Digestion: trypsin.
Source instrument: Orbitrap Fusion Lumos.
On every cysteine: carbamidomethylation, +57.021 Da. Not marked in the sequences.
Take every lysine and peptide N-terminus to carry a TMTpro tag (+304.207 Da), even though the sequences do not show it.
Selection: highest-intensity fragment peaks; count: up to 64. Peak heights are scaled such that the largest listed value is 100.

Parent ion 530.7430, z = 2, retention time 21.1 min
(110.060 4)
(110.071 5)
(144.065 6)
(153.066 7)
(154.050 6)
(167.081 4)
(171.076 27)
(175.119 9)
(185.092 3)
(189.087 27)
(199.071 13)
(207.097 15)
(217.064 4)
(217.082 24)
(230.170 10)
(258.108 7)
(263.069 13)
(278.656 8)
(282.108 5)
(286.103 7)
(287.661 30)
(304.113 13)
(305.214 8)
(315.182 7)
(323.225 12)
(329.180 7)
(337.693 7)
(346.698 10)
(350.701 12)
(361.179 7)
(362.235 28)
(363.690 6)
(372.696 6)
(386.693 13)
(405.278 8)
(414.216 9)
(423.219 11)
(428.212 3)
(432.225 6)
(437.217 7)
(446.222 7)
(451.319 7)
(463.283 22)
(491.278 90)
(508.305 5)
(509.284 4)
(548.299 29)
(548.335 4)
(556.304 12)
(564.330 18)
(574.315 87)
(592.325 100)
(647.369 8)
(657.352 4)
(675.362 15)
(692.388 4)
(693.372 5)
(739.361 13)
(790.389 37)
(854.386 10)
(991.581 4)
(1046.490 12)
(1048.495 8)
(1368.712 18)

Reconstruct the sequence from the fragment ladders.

Precursor m/z 530.7430, charge 2+, neutral mass 1059.471 Da.

Reading from the N-terminal end, the b series starts at a proton (1.007):
b1 362.235: +361.228 = G with the terminal +304.21
b2 491.278: +129.043 = E
b3 592.325: +101.047 = T
b4 739.361: +147.036 = M(+15.99)
b5 854.386: +115.025 = D
Remaining mass between the last b ion and MH+ - H2O: 188.08 = a gap, perhaps S + T

So far the sequence reads GETM[Oxidation]D{188.08}, with masses in place of the unread parts.

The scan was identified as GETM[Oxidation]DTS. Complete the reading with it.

- TS: calculated 188.080, observed 188.08
The whole peptide comes to 1059.471 Da, against 1059.471 measured.

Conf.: 95%
Peak assignments: 189.087: y2-H2O+; 199.071: internal-DT-H2O; 207.097: y2+; 217.082: internal-DT; 263.069: internal-M[Oxidation]D; 304.113: y3-H2O+; 305.214: whole tag; 362.235: b1+; 463.283: a2+; 491.278: b2+; 564.330: a3+; 574.315: b3-H2O+; 592.325: b3+; 675.362: b4-CH4SO+; 739.361: b4+; 790.389: b5-CH4SO+; 854.386: b5+